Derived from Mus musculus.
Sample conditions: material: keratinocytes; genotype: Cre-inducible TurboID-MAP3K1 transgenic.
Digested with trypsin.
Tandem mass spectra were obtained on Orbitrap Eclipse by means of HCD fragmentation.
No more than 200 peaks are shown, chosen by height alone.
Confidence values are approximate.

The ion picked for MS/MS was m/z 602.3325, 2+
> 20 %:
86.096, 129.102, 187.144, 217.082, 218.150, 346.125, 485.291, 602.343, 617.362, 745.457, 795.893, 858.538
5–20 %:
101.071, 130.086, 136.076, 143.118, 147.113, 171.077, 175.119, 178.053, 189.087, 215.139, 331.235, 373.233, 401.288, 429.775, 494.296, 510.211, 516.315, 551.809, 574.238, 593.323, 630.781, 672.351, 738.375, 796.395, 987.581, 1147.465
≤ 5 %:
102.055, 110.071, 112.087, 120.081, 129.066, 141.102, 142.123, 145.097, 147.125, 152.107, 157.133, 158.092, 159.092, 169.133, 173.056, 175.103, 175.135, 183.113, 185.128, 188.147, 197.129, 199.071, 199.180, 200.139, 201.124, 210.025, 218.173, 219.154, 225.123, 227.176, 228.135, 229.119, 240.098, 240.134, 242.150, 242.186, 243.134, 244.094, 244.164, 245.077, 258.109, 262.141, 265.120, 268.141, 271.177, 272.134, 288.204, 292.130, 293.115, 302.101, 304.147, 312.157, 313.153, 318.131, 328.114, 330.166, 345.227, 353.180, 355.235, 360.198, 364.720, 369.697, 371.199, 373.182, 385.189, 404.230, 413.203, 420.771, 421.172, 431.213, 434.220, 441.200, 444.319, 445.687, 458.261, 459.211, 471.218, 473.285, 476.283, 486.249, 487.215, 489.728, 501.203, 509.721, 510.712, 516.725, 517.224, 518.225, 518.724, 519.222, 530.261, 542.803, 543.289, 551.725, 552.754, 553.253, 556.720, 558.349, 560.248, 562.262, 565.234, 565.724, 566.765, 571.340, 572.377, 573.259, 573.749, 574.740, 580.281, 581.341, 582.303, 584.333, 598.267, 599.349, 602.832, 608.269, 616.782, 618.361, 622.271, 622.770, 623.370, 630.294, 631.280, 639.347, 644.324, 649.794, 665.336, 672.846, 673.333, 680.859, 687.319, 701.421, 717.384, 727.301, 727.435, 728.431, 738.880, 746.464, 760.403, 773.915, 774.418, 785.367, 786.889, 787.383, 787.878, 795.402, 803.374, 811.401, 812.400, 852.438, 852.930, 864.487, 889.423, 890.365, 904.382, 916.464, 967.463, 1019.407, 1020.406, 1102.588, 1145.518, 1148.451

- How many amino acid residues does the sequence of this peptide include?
  The peptide has 10 residues.

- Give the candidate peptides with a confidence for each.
  TDELKTDLLR
Estimated probability: 99%
Runners-up: none

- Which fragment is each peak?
  175.119	y(1)
288.204	y(2)
401.288	y(3)
516.315	y(4)
617.362	y(5)
745.457	y(6)
373.233	y(6) 2+
858.538	y(7)
429.775	y(7) 2+
987.581	y(8)
494.296	y(8) 2+
551.809	y(9) 2+
217.082	b(2)
346.125	b(3)
459.211	b(4)
803.374	b(7)
916.464	b(8)
158.092	y(1)-NH3
271.177	y(2)-NH3
599.349	y(5)-H2O
728.431	y(6)-NH3
364.720	y(6)-NH3 2+
420.771	y(7)-H2O 2+
485.291	y(8)-H2O 2+
542.803	y(9)-H2O 2+
199.071	b(2)-H2O
328.114	b(3)-H2O
441.200	b(4)-H2O
785.367	b(7)-H2O
189.087	a(2)
318.131	a(3)
431.213	a(4)
593.323	parent-H2O 2+
199.180	int LL-CO
201.124	int DL-CO
215.139	int EL-CO
225.123	int EL-H2O
227.176	int LL
229.119	int DL
242.186	int LK
243.134	int EL
245.077	int DE
312.157	int TDL-H2O
330.166	int TDL
458.261	int LKTD
86.096	Imm-L/I
102.055	Imm-E
112.087	Imm-R-NH3
618.361	y(5) iso1
746.464	y(6) iso1

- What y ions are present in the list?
  y1, y2, y3, y4, y5, y6, y7, y8 and y9.